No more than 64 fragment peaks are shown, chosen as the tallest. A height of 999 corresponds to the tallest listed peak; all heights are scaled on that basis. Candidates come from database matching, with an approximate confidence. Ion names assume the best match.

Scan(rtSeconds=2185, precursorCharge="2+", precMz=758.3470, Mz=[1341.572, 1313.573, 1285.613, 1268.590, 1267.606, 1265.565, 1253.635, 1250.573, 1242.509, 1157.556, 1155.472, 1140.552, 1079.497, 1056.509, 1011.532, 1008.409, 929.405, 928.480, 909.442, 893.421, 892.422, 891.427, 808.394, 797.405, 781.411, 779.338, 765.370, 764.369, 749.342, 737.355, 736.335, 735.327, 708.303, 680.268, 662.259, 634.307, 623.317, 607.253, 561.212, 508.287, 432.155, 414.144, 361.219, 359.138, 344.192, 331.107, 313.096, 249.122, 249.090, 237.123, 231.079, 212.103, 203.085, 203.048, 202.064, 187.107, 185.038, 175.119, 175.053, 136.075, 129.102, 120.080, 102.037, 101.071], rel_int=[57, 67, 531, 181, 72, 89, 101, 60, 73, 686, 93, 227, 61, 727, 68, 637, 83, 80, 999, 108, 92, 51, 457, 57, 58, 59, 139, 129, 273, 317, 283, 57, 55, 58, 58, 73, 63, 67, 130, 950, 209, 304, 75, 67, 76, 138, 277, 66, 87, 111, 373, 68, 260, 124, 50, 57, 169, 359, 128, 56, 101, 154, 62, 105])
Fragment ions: 175.119 is y_1 | 361.219 is y_3 | 508.287 is y_4 | 623.317 is y_5 | 737.355 is y_6 | 808.394 is y_7 | 909.442 is y_8 | 1056.509 is y_9 | 1157.556 is y_10 | 1285.613 is y_11 | 231.079 is b_2 | 359.138 is b_3 | 607.253 is b_5 | 708.303 is b_6 | 779.338 is b_7 | 1008.409 is b_9 | 1155.472 is b_10 | 1242.509 is b_11 | 1341.572 is b_12 | 344.192 is y_3-NH3 | 891.427 is y_8-H2O | 892.422 is y_8-NH3 | 1267.606 is y_11-H2O | 1268.590 is y_11-NH3 | 634.307 is y_11-H2O^2 | 203.085 is a_2 | 1313.573 is a_12 | 749.342 is prec-H2O^2 | 187.107 is internal SV | 212.103 is internal T[-18.0106]Q | 249.122 is internal TF | 101.071 is Imm-Q | 120.080 is Imm-F
Proposed peptide: M[+15.9949]T[-18.0106]QTFTANDFSVR (0.85); or something unlisted (0.15)
Modified residues: oxidation on M1 and dehydration on T2
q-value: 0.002
Order taken from the database: M1-T2

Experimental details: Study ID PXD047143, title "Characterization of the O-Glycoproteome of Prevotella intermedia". The specimen is from Prevotella intermedia ATCC 25611 = DSM 20706. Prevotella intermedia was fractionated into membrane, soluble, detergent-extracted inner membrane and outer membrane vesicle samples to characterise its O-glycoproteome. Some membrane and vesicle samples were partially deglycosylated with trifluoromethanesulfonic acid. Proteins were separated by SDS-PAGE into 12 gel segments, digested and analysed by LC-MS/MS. Recorded for this sample: strain: ATCC 25611. Proteolytic enzyme: trypsin. Measurements were performed with Orbitrap Fusion Lumos as the instrument.